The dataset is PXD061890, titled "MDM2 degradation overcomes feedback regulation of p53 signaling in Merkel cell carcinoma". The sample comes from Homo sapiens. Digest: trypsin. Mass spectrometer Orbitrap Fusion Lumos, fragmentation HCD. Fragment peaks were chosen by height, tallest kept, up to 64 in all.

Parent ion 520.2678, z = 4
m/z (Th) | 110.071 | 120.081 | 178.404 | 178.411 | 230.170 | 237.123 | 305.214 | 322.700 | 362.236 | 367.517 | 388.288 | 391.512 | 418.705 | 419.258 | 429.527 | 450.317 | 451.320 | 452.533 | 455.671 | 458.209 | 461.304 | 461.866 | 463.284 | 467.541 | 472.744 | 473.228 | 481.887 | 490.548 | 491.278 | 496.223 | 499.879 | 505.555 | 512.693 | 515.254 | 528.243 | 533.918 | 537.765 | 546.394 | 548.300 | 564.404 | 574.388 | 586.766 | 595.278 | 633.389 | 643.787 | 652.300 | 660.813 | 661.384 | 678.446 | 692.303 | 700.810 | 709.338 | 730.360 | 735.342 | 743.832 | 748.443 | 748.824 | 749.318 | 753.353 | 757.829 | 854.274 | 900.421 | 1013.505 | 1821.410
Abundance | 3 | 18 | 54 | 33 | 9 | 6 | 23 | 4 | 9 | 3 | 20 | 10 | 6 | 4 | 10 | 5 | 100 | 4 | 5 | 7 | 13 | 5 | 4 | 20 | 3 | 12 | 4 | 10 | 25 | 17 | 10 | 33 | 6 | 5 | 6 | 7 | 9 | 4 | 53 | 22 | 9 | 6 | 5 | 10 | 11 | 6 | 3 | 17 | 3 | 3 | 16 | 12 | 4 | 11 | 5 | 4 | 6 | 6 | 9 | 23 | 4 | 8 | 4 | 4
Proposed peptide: [TMTpro]-GEGLPNFDNNNIK[TMTpro], carrying a calcium ion in place of two protons (+37.947 Da) at an undetermined site (very likely, 90%)
Source protein: DnaJ homolog subfamily B member 11 (DNAJB11, Q9UBS4); Species: Homo sapiens; Measured neutral mass: 2077.042 Da
Identified fragments: 120.081 (Imm-F) | 305.214 (whole tag) | 362.236 (b1) | 451.320 (y1) | 463.284 (a2) | 491.278 (b2) | 546.394 (y2-H2O) | 548.300 (b3) | 564.404 (y2) | 595.278 (y7-NH3++) | 633.389 (a4) | 652.300 (y8-NH3++) | 660.813 (y8++) | 661.384 (b4) | 678.446 (y3) | 709.338 (y9++)